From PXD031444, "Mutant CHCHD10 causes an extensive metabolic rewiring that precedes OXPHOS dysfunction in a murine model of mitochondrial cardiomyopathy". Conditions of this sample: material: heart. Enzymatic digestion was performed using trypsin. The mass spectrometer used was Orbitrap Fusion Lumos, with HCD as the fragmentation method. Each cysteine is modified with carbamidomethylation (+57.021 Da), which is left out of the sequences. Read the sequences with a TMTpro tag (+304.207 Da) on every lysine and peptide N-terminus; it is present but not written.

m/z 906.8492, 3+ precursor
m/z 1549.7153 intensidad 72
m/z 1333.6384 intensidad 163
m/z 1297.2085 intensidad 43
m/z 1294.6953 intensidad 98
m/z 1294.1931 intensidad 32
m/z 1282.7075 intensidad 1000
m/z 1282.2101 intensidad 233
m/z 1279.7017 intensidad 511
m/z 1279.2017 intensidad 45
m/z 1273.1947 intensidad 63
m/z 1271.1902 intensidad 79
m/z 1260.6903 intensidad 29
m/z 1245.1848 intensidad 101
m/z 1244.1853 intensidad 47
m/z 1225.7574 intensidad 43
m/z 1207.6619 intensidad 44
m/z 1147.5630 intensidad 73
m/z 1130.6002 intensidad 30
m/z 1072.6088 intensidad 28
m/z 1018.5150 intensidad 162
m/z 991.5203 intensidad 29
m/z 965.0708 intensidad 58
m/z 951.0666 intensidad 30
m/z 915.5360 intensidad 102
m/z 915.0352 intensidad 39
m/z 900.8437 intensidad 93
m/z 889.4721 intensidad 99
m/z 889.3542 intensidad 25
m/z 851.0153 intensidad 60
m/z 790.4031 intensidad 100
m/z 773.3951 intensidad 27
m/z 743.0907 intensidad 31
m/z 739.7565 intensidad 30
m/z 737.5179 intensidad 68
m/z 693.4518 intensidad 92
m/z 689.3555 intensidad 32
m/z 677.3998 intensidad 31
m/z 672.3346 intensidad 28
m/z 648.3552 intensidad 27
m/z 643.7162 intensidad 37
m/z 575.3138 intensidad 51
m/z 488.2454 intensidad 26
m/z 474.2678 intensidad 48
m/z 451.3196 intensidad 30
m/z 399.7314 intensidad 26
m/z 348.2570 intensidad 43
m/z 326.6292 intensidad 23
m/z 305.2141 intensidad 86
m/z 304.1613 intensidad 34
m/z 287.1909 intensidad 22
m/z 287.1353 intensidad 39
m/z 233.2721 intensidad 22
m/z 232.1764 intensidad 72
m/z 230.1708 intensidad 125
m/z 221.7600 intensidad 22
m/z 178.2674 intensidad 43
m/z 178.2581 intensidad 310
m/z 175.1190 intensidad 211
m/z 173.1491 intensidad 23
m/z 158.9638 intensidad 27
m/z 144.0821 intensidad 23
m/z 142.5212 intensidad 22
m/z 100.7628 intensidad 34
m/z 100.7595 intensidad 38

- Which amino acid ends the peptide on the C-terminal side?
  R (arginine).

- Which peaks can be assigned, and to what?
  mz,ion
175.1190,y1
287.1353,y2-17
304.1613,y2
305.2141,cleaved tag
474.2678,y4
575.3138,y5
672.3346,y6-17
689.3555,y6
693.4518,b4(2+)
737.5179,b1
790.4031,y7
851.0153,b6(2+)
889.4721,y8
900.8437,parent-18(3+)
915.5360,b7(2+)
965.0708,b8(2+)
991.5203,y14(2+)
1018.5150,y9
1072.6088,b10(2+)
1147.5630,y10
1333.6384,y11
1549.7153,y13

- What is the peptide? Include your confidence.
  KKSEWEEVTNTAVER
Estimated confidence: 0.99

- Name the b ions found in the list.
  b1, b4, b6, b7, b8 and b10.

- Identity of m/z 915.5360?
  It is b7(2+) at m/z 915.5360: the first 7 residues (KKSEWEE), charge 2+.

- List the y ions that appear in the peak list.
  y1, y2, y4, y5, y6, y7, y8, y9, y10, y11, y13 and y14.

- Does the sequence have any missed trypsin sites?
  2; cleavage was missed after K1 and K2.